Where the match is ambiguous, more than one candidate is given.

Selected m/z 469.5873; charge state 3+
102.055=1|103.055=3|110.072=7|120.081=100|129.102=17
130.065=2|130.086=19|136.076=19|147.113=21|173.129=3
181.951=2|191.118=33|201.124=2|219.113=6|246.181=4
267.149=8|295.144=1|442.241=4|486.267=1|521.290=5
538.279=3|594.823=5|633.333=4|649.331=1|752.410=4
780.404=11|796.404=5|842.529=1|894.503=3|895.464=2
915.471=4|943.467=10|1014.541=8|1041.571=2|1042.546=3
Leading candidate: AFFFSRLEYVK (high, 99%)
Modifications: none
Chemical formula: C70H99N15O16
Precursor error: +0.5 ppm
Intensity explained: 76%
Backbone bonds with an ion: 5 of 10
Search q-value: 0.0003
Source protein: rRNA methyltransferase 3, mitochondrial (Mrm3, Q5ND52)
Protein positions: 143-153
Precursor neutral mass: 1405.740 Da
Annotation: 102.055 -> immonium E, 120.081 -> immonium F, 129.102 -> y1-H2O, 130.086 -> y1-NH3, 136.076 -> immonium Y, 147.113 -> y1, 191.118 -> a2, 219.113 -> b2, 246.181 -> y2, 267.149 -> FF-CO internal, 295.144 -> FF internal, 486.267 -> SRLE internal, 521.290 -> y8^2, 538.279 -> FFSR internal, 594.823 -> y9^2, 894.503 -> y7, 1041.571 -> y8

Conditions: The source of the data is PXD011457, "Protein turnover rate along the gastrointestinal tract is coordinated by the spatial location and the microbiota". The sample was prepared from Mus musculus. Sample details: fraction: SAX fraction pH 3. Proteins were cut into peptides with trypsin. Fragmented by HCD.